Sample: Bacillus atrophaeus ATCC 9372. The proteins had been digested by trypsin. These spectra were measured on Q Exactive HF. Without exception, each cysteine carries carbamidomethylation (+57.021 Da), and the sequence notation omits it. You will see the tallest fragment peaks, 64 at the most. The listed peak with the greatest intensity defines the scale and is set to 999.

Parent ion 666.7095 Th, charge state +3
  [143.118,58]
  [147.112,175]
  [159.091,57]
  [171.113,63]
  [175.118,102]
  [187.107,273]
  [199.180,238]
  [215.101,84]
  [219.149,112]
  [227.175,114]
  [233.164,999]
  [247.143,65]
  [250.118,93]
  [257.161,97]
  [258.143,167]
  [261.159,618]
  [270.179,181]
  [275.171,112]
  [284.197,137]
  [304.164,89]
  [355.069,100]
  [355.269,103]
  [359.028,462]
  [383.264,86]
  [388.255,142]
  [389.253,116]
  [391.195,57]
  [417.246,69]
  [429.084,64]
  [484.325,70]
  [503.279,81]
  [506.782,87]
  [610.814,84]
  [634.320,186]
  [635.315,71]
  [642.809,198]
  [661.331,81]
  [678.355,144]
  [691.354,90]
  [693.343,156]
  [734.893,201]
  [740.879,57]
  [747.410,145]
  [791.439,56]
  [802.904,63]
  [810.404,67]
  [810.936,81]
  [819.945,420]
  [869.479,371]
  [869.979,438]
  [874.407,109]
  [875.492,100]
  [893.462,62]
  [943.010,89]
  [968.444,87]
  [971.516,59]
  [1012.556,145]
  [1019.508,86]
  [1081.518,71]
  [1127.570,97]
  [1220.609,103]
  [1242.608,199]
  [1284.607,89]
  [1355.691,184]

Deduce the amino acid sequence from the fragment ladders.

Charge 3+ and m/z 666.7095 put the neutral mass of the precursor at 1997.107 Da.

The y-ion series, read from the C-terminus, with a start of 19.018 (water plus a proton):
y1 147.112: +128.094 = K
y2 275.171: +128.059 = Q
y3 388.255: +113.084 = L/I
y4 503.279: +115.024 = D
y5 634.320: +131.041 = M
y6 747.410: +113.090 = L/I
y7 875.492: +128.082 = K
y8 1012.556: +137.064 = H
y10 1242.608: +230.052 = maybe D + D
y11 1355.691: +113.083 = L/I
The whole peptide (MH+) lies 642.42 above the last y ion, matching residues not identified by this step

With a proton (1.007) as the starting point, the b ladder from the N-terminus reads:
b2 261.159: +260.152 = a gap consistent with F + L/I
b? 417.246: +156.087 = a gap consistent with R, or G + V

Between the cleavages of b 417.246 and y 1355.691, by the precursor mass: 226.18 = maybe L/I + L/I

What the steps support is [260.152 Da][156.087 Da][226.18 Da]L[230.052 Da]HKLMDLQK; they leave the rest open. L is written for L/I.

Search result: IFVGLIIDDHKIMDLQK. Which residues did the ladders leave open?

The gap of 260.152 is IF, calculated 260.152.
The gap of 156.087 is VG, calculated 156.090.
The gap of 226.18 is LI, calculated 226.168.
The gap of 230.052 is DD, calculated 230.054.
Whole peptide: calculated 1997.102 Da, measured 1997.107.

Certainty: almost certain, 99%
Peak identities: 143.118 = int. GL-CO, 147.112 = y1, 171.113 = int. GL, 199.180 = int. LI-CO, 219.149 = int. FV-CO, 227.175 = int. LI, 233.164 = a2, 247.143 = int. FV, 257.161 = y2-H2O, 258.143 = y2-NH3, 261.159 = b2, 270.179 = int. VGL, 275.171 = y2, 284.197 = int. GLI, 304.164 = int. FVG, 383.264 = int. VGLI, 388.255 = y3, 389.253 = a4, 417.246 = b4, 503.279 = y4, 506.782 = y8(2+), 634.320 = y5, 678.355 = y11(2+), 734.893 = y12(2+), 747.410 = y6, 791.439 = y13(2+), 810.936 = y14-H2O(2+), 819.945 = y14(2+), 869.479 = y15(2+), 869.979 = y15(2+)+i, 875.492 = y7, 943.010 = y16(2+), 1012.556 = y8, 1242.608 = y10, 1355.691 = y11